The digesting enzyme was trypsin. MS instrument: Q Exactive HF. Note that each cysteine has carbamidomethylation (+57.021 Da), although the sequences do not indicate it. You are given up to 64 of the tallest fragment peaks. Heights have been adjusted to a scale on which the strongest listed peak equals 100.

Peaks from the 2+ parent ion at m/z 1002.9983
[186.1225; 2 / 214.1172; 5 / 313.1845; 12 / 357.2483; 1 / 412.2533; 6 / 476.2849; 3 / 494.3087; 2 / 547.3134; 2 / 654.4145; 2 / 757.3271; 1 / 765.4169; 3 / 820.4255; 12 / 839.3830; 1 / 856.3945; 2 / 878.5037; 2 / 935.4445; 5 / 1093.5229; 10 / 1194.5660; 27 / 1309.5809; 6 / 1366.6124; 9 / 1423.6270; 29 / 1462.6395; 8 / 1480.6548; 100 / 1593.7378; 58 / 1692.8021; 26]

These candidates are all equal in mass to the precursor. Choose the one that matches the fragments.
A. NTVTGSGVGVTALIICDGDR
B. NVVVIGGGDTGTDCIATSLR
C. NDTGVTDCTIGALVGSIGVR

Answer B: NVVVIGGGDTGTDCIATSLR. For the b and y ions, the match counts are 0 for A, 15 for B and 0 for C.

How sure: 99%
Peak assignments:
186.12	a2
214.12	b2
313.18	b3
412.25	b4
476.28	y4
547.31	y5
820.43	y7
935.44	y8
1093.52	y10
1194.57	y11
1309.58	y12
1366.61	y13
1423.63	y14
1462.64	y15-H2O
1480.65	y15
1593.74	y16
1692.80	y17